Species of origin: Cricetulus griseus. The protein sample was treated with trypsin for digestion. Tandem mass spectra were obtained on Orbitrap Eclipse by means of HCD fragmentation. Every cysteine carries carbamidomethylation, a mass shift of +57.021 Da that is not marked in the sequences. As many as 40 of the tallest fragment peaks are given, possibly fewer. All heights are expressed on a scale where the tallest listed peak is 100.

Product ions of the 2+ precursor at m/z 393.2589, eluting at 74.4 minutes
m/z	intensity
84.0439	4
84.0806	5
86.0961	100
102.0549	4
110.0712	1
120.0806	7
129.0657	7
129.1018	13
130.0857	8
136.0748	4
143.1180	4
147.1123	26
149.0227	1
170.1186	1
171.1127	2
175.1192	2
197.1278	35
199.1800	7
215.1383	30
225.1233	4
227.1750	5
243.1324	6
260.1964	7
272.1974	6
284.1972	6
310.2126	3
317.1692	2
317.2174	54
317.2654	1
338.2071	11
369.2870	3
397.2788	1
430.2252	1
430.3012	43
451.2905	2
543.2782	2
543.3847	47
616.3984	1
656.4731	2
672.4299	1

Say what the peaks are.
147.1123 (y1), 260.1964 (y2), 317.2174 (y3), 430.3012 (y4), 543.3847 (y5), 272.1974 (y5++), 656.4731 (y6), 243.1324 (b2), 129.1018 (y1-H2O), 130.0857 (y1-NH3), 225.1233 (b2-H2O), 338.2071 (b3-H2O), 451.2905 (b4-H2O), 102.0549 (a1), 215.1383 (a2), 143.1180 (LG-CO internal), 171.1127 (LG internal), 199.1800 (IL-CO internal), 227.1750 (IL internal), 284.1972 (LLG internal), 397.2788 (ILLG internal), 84.0439 (immonium E-H2O), 84.0806 (immonium K-NH3), 86.0961 (immonium L/I)

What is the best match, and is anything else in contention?
EILLGLK
Estimated confidence: firm, 99%